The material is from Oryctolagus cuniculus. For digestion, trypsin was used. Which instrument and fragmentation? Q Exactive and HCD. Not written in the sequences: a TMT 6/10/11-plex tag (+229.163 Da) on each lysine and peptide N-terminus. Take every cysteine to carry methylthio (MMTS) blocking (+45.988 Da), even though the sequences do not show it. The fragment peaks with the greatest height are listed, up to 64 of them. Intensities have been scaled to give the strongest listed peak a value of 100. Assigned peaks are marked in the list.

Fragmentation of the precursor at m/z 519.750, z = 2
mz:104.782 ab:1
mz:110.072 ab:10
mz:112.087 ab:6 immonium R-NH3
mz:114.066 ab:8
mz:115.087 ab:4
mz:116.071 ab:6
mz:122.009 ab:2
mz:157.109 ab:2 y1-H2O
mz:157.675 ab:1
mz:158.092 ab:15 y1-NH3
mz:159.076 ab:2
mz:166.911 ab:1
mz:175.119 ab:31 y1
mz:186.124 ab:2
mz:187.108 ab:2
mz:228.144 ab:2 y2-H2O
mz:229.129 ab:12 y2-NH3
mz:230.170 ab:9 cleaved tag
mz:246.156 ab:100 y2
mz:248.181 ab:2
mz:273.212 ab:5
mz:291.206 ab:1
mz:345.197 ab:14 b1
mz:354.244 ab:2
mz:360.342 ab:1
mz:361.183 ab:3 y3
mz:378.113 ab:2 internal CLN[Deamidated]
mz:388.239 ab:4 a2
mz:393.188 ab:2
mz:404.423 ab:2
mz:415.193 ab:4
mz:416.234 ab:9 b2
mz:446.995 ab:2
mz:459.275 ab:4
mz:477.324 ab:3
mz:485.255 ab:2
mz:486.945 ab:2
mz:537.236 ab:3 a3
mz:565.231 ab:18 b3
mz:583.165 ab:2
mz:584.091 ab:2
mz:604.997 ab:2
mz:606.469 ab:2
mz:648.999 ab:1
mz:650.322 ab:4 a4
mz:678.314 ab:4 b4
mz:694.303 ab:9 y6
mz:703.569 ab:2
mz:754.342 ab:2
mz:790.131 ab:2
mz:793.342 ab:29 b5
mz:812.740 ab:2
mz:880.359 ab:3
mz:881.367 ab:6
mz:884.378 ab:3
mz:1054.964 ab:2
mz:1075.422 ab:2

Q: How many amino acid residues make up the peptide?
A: It has 7 residues.

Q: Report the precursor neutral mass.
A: Neutral mass = 2 × (m/z − 1.00728) = 1037.485 Da.

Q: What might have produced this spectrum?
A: {"DACLN[Deamidated]AR": "99%"}